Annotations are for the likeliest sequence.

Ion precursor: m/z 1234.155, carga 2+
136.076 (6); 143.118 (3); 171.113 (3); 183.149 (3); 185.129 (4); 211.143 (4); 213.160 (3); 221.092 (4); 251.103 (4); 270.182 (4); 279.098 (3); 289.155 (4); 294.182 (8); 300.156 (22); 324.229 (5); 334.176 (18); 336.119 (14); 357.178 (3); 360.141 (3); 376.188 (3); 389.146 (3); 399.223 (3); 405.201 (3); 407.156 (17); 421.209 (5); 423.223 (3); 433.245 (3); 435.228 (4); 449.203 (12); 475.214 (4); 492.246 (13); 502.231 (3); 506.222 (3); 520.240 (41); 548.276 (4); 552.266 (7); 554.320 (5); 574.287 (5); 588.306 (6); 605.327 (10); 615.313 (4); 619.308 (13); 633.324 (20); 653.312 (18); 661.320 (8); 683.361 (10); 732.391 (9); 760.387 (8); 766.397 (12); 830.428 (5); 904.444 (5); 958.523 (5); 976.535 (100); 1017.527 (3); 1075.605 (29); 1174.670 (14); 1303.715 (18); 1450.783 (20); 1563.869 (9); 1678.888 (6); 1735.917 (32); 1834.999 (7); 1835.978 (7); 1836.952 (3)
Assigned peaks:
y2 +FK 294.182
y3 +E 423.223
y4 +E 552.266
y5 +T 653.312
y6 +L 766.397
y8 +PL 976.535
y9 +V 1075.605
y10 +V 1174.670
y11 +E 1303.715
y12 +F 1450.783
y13 +L 1563.869
y14 +D 1678.888
y15 +G 1735.917
y16 +V 1834.999
b2 +IA 185.129
b3 +D 300.156
b5 +YG 520.240
b6 +I 633.324
b7 +V 732.391
b9 +GD 904.444
b10 +L 1017.527
y8-H2O 958.523
b5-H2O 502.231
b6-H2O 615.313
a5 492.246
a6 605.327
GI-CO internal 143.118
GI internal 171.113
PL-CO internal 183.149
PL internal 211.143
IV internal 213.160
YG internal 221.092
DY-CO internal 251.103
GIV internal 270.182
DY internal 279.098
PLL internal 324.229
YGI internal 334.176
DYG internal 336.119
TEE internal 360.141
DLF internal 376.188
ADYG internal 407.156
YGIV internal 433.245
DYGI internal 449.203
PLLTE internal 554.320
PLLTEE internal 683.361
imm Y 136.076
Best hit: IADYGIVGDLFEVVPLLTEEFK [confident, 99%]
Formula: C117H179N23O35
Theoretical neutral mass: 2466.2934 Da
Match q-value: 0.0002
From protein: Electron transfer flavoprotein subunit alpha (etfA, P94551)
Organism: Bacillus subtilis
Stretches of unproven order: I1-A2, Y4-G5, P15-L16, F21-K22

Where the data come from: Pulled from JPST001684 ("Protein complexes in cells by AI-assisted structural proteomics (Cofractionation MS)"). Species: Bacillus subtilis subsp. subtilis str. 168. Experimental condition: strain: 168. Protease for the digest: trypsin. The peptides were measured on Q Exactive.